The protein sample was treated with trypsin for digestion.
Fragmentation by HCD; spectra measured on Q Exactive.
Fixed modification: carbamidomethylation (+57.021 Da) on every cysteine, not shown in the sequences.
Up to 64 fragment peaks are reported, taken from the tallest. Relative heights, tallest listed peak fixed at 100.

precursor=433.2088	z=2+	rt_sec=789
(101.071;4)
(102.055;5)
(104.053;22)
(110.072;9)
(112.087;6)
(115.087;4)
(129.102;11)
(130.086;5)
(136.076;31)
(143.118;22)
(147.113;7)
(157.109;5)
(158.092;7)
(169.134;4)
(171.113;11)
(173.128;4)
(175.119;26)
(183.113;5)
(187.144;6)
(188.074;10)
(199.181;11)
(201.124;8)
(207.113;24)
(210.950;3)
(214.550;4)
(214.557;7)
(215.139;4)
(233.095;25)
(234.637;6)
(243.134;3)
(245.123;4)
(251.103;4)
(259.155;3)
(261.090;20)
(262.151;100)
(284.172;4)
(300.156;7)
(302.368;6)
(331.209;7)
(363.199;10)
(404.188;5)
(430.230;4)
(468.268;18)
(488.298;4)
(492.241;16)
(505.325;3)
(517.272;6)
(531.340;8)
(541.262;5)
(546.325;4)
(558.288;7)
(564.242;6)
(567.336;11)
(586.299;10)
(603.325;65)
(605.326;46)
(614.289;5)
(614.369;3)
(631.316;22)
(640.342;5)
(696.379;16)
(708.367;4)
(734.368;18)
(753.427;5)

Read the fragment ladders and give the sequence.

Precursor (2+) at m/z 433.2088: neutral mass 864.403 Da.

With water plus a proton (19.018) as the starting point, the y ladder from the C-terminus reads:
y1 175.119: +156.101 = R
y2 262.151: +87.032 = S
y3 363.199: +101.048 = T
y4 492.241: +129.042 = E
y5 605.326: +113.085 = L/I
y6 734.368: +129.042 = E
Gap from the last y ion to MH+: 131.04 = M

Matched to MEIETSR, 864.401 Da calc. The ladders do not distinguish L from I.

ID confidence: very strong, 99%
Peak assignments: 175.119 y1, 262.151 y2, 363.199 y3, 492.241 y4, 605.326 y5, 734.368 y6, 261.090 b2, 157.109 y1-H2O, 158.092 y1-NH3, 245.123 y2-NH3, 233.095 a2, 102.055 Imm-E, 104.053 Imm-M, 112.087 Imm-R-NH3